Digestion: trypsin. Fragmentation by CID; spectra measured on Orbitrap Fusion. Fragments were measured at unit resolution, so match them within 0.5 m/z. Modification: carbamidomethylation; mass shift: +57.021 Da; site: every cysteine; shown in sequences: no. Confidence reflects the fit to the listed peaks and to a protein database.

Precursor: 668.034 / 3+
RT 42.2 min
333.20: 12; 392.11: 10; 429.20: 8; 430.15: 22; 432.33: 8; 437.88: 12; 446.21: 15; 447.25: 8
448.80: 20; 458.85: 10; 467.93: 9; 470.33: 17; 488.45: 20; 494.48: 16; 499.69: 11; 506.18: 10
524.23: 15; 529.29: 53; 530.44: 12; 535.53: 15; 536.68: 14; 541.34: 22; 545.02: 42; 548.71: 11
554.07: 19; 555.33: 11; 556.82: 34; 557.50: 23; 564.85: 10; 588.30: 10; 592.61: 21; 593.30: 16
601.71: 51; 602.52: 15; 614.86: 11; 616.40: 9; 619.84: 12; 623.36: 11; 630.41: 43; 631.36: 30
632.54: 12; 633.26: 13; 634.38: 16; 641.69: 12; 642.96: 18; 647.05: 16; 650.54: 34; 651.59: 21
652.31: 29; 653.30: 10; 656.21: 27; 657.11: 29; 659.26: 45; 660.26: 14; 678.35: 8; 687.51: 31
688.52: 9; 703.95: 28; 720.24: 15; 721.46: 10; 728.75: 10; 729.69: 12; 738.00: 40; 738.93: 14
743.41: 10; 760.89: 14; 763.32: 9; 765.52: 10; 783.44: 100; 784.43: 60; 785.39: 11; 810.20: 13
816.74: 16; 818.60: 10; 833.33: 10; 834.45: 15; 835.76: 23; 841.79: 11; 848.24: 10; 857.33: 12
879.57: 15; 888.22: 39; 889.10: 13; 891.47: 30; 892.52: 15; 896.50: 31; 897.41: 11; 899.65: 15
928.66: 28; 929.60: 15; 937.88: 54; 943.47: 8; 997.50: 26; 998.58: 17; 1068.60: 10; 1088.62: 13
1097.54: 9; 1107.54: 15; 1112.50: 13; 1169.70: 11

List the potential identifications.
KVYNQSLTATLIEAHGEK
Assignment confidence: high

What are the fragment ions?
| m/z | ion |
|---|---|
| 333.20 | y3 |
| 467.93 | b8++ |
| 470.33 | y4 |
| 541.34 | y5 |
| 545.02 | b10-H2O++ |
| 554.07 | b10++ |
| 720.24 | b6 |
| 783.44 | y7 |
| 784.43 | y7 13C |
| 833.33 | b7 |
| 835.76 | b15++ |
| 888.22 | y16++ |
| 896.50 | y8 |
| 897.41 | y8 13C |
| 928.66 | b17++ or y17-H2O++ |
| 937.88 | y17++ |
| 997.50 | y9 |
| 998.58 | y9 13C |
| 1068.60 | y10 |
| 1169.70 | y11 |

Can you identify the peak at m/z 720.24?
m/z 720.24 represents b6, namely the first 6 residues (KVYNQS), charge 1+.